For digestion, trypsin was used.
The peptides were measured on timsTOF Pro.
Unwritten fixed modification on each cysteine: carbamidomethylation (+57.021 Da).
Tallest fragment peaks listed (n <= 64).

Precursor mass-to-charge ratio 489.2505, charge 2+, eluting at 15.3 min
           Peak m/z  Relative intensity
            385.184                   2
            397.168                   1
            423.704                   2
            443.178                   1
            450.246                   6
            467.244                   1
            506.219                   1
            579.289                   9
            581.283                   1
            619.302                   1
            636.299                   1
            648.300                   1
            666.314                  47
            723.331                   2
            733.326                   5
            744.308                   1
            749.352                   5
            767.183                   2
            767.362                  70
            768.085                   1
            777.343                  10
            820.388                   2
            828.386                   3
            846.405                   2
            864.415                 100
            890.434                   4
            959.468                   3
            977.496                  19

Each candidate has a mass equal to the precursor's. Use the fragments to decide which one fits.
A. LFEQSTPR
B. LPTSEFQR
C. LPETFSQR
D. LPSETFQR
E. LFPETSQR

The answer is B, LPTSEFQR. b and y ions matched to peaks: 1 for A, 5 for B, 2 for C, 3 for D and 1 for E.

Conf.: high
Ions assigned:
450.25,y3
579.29,y4
666.31,y5
767.36,y6
864.42,y7
648.30,y5-H2O
749.35,y6-H2O
846.41,y7-H2O
423.70,y7-H2O++
977.50,p